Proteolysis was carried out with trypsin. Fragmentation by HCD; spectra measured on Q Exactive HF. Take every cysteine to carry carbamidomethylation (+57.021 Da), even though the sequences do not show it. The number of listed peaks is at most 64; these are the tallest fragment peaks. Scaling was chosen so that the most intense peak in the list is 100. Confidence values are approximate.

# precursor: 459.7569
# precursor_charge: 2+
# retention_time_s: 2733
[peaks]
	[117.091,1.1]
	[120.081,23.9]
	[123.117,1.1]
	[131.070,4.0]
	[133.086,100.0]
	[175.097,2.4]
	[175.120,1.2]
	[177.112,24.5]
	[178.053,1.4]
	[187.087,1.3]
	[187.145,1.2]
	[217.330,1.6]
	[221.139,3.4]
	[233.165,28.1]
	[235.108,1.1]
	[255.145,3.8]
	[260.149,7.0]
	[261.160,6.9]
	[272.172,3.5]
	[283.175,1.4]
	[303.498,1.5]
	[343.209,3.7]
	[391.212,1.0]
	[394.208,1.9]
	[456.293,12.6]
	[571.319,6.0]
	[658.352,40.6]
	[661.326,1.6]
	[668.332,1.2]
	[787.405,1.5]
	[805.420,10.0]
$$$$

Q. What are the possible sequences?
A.
#1 LFSDLAPR	secure, 99%

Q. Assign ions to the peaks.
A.
- y1 +R, 175.120
- y2 +P, 272.172
- y3 +A, 343.209
- y4 +L, 456.293
- y5 +D, 571.319
- y6 +S, 658.352
- y7 +F, 805.420
- b2 +LF, 261.160
- y2-NH3, 255.145
- y7-H2O, 787.405
- y7-H2O 2+, 394.208
- a2, 233.165
- int FS, 235.108
- immonium F, 120.081